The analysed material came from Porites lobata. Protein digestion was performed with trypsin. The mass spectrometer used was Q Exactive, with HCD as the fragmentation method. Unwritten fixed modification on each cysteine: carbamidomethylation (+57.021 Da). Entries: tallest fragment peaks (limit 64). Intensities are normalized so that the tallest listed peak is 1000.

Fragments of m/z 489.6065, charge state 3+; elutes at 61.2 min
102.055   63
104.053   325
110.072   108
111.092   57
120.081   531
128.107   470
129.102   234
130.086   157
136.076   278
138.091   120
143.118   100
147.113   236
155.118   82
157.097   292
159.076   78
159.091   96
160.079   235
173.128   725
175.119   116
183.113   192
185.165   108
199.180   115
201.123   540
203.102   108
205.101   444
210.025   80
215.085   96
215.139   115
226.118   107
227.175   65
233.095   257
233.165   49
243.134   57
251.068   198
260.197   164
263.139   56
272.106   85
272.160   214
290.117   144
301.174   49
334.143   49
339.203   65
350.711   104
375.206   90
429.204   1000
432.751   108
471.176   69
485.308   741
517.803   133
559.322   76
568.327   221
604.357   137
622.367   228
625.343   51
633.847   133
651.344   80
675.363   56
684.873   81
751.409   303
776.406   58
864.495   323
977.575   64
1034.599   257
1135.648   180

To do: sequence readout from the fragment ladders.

Taking the precursor at m/z 489.6065 with its charge of 3+, we get a neutral mass of 1465.798 Da.

The y series is read from the C-terminus and starts from water plus a proton (19.018):
y1 147.113: +128.095 = K
y2 260.197: +113.084 = L/I
y4 485.308: +225.111 = possibly P + Q
y5 622.367: +137.059 = H
y6 751.409: +129.042 = E
y7 864.495: +113.086 = L/I
y8 977.575: +113.080 = L/I
y9 1034.599: +57.024 = G
y10 1135.648: +101.049 = T
The gap from the last y ion to the whole peptide (MH+) is 331.16, which corresponds to unidentified residues

These singly charged ions give only part of the sequence: <331.16>TGLLEH<225.111>LK. Read L as L or I.

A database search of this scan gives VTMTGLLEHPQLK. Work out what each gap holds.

VTM weighs 331.157, for the gap of 331.16.
PQ weighs 225.111, for the gap of 225.111.
Its calculated mass is 1465.796 Da, and the precursor gives 1465.798.

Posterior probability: 0.99
Peak annotations:
y4	485.308
a2	173.128
b2	201.123
internal TM-CO	205.101
M immonium	104.053
y7	864.495
y6	751.409
internal TM	233.095
y9	1034.599
y1	147.113
y1-H2O	129.102
y5	622.367
y10²⁺	568.327
internal TGL	272.160
b2-H2O	183.113
y10	1135.648
y2	260.197
y1-NH3	130.086
internal MTG	290.117
y11²⁺	633.847
y9²⁺	517.803
internal LE-CO	215.139
internal LL-CO	199.180
y7²⁺	432.751
H immonium	110.072
internal PQ	226.118
internal TM-H2O	215.085
internal MTG-H2O	272.106
internal TG	159.076
y10-H2O²⁺	559.322
internal LL	227.175
internal PQL	339.203
y8	977.575
E immonium	102.055
internal LE	243.134
y12-H2O²⁺	675.363
internal TMT	334.143